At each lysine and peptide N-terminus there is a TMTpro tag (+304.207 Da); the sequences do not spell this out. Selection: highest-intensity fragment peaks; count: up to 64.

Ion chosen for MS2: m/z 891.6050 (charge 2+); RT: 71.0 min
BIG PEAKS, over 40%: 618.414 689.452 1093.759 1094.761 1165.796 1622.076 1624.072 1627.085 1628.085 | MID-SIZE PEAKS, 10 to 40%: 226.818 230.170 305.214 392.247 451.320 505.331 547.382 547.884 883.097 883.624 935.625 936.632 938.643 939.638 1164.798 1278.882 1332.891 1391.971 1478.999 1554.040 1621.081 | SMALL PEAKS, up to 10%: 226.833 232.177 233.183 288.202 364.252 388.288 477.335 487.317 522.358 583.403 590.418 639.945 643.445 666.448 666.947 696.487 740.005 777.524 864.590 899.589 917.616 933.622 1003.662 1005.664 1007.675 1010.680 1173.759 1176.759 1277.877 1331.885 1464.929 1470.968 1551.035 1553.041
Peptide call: SLLAPLKK [very high]
Elemental formula: C65[13C]21H151N13[15N]6O19
Error: -0.3 ppm
Intensity explained: 48%
Bonds covered: 6 of 7
Protein match: Large ribosomal subunit protein uL2 (rplB, Q6MJ17)
Residues: 32-39
Protein's organism: Bdellovibrio bacteriovorus
Neutral mass: 1781.195 Da
Residues the ladder does not order: P5-L6
Annotation:
451.320  y(1)
883.624  y(2)
1093.759  y(4)
547.382  y(4)²⁺
1164.798  y(5)
1277.877  y(6)
392.247  b(1)
505.331  b(2)
618.414  b(3)
689.452  b(4)
899.589  b(6)
1331.885  b(7)
666.448  b(7)²⁺
487.317  b(2)-H2O
364.252  a(1)
477.335  a(2)
590.418  a(3)
883.097  precursor-NH3²⁺
643.445  internal PLK
305.214  intact tag
547.884  y(4)²⁺ iso1
666.947  b(7)²⁺ iso1
1094.761  y(4) iso1

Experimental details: Organism: Bdellovibrio bacteriovorus HD100. Conditions of this sample: strain: HD100 and K-12 MG1655; material: cell pellet; genotype: wild type; medium: Ca/HEPES buffer. Digestion enzyme: trypsin. The instrument used was Orbitrap Fusion Lumos.